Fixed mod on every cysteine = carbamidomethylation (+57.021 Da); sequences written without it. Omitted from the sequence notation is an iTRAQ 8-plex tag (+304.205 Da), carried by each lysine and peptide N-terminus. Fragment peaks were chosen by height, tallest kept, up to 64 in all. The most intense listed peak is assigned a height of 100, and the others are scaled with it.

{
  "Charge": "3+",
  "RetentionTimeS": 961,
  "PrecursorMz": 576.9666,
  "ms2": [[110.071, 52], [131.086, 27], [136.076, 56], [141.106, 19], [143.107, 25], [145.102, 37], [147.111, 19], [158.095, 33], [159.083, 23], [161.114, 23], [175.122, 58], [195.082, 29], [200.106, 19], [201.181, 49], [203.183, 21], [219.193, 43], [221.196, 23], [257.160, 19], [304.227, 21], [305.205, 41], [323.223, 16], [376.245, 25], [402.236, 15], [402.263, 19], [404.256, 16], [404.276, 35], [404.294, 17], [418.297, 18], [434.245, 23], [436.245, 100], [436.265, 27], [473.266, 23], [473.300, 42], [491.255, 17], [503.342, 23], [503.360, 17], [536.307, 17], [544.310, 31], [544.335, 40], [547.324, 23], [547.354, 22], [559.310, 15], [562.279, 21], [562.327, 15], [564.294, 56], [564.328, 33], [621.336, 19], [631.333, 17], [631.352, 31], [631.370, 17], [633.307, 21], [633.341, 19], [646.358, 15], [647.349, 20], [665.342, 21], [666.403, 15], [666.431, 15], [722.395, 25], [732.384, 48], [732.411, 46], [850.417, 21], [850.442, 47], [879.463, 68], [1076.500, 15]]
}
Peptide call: MQTGQFTSAAGAVR
Certainty: 0.99
Elemental formula: C66[13C]7H121N22[15N]O23S
Mass error: -8.8 ppm
Share of listed intensity explained: 27%
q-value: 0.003
Order not shown by the fragments: Q2-G4, A9-V13
Peaks accounted for: [(158.095, "y1-NH3+"), (175.122, "y1+"), (257.160, "y2-NH3+"), (436.245, "b1+"), (536.307, "a2+"), (544.310, "y6+"), (631.352, "y7+"), (647.349, "b3-H2O+"), (722.395, "b4+"), (732.411, "y8+"), (850.442, "b5+"), (879.463, "y9+")]

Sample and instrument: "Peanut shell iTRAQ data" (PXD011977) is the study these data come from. The material is from Arachis hypogaea. Experimental condition: run type: fraction series; material: shell; extract: high-pH reversed-phase peptide fraction; itraq channels: mixed treatment conditions. The proteins were cleaved with trypsin. Measurements were performed with TripleTOF 5600 as the instrument.